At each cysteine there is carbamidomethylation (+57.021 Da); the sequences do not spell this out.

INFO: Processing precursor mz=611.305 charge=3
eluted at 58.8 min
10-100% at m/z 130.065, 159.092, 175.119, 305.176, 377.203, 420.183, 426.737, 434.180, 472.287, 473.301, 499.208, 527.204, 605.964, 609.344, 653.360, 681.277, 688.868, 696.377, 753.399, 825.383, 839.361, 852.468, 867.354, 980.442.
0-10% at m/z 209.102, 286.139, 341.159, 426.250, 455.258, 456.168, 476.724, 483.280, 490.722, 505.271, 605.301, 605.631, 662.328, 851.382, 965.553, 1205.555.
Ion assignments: imm. W (159.092), y1 (175.119), internal-HA (209.102), y5++ (305.176), internal-PGW (341.159), y7++ (377.203), y8++ (426.737), b8++ (434.180), y4-NH3 (455.258), b4 (456.168), y4 (472.287), y9++ (483.280), b9++ (490.722), a5 (499.208), y14+++ (505.271), b5 (527.204), parent-H2O+++ (605.301), parent-NH3+++ (605.631), parent-NH3+++ isotope (605.964), y5 (609.344), y12++ (653.360), b7 (681.277), y13++ (688.868), y6 (696.377), y7 (753.399), a8 (839.361), y8 (852.468), b8 (867.354), y9 (965.553), b9 (980.442), b12-H2O (1205.555)
Potential peptides:
#1 CGTHAPGWIVGSHPSLR | 0.99
Theoretical neutral mass: 1830.8948 Da
Cleavages seen: 11 of 16
Order taken from the database: C1-T3, P6-G7, P14-L16

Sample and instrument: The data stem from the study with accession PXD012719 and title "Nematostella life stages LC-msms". The sample derives from Nematostella vectensis. Peptides were generated by digestion with trypsin. Instrument: Q Exactive (fragmentation by HCD).